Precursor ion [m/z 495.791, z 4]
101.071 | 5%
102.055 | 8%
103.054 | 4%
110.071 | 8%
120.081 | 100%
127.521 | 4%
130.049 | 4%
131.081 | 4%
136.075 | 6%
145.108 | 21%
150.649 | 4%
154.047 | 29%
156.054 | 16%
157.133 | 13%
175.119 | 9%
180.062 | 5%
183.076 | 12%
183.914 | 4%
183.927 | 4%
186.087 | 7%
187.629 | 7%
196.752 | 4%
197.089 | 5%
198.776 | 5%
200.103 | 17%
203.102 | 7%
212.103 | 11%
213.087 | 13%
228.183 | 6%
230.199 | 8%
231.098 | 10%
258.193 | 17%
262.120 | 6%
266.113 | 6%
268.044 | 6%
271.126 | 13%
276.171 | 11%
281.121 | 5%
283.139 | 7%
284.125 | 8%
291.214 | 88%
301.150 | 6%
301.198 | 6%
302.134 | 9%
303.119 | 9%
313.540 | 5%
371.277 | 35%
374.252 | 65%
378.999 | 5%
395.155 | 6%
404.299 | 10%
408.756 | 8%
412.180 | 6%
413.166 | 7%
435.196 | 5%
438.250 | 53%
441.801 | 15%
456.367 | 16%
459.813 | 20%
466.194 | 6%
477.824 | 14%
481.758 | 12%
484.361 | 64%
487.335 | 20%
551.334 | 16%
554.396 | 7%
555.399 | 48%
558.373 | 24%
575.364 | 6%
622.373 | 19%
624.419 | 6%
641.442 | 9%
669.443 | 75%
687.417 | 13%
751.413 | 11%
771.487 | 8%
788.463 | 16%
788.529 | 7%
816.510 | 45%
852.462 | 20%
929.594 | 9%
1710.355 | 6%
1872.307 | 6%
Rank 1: (itraq4)-ILLANFLAQTEALM(ox)K(itraq4)
Assignment confidence: 0.99
Competing matches: none found
Modifications: an iTRAQ 4-plex tag on the N-terminus, oxidation on M14 and an iTRAQ 4-plex tag on K15; Theoretical neutral mass: 1979.1369 Da; Matched intensity: 72%; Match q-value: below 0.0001; Precursor neutral mass: 1979.135 Da; Order taken from the database: A8-Q9
Ion assignments: imm(Q) = 101.071 | imm(E) = 102.055 | imm(F) = 120.081 | whole tag = 145.108 | int. AN = 186.087 | int. AQ = 200.103 | int. TE-CO = 203.102 | int. TE-H2O = 213.087 | a1 = 230.199 | int. TE = 231.098 | b1 = 258.193 | int. NF = 262.120 | y3++ = 276.171 | int. AQT-H2O = 283.139 | int. TEA-H2O = 284.125 | y1 = 291.214 | int. AQT = 301.150 | int. TEA = 302.134 | b2 = 371.277 | y2-CH4SO = 374.252 | y2 = 438.250 | a3 = 456.367 | y7-H2O++ = 481.758 | b3 = 484.361 | y3-CH4SO = 487.335 | y3 = 551.334 | b4 = 555.399 | y4-CH4SO = 558.373 | y4 = 622.373 | a5 = 641.442 | b5 = 669.443 | y5-CH4SO = 687.417 | y5 = 751.413 | y6-CH4SO = 788.463 | b6 = 816.510 | y6 = 852.462 | b7 = 929.594

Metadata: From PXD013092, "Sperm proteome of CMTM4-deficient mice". In terms of species, the sample is from Mus musculus. Enzyme: trypsin. These spectra were measured on Q Exactive.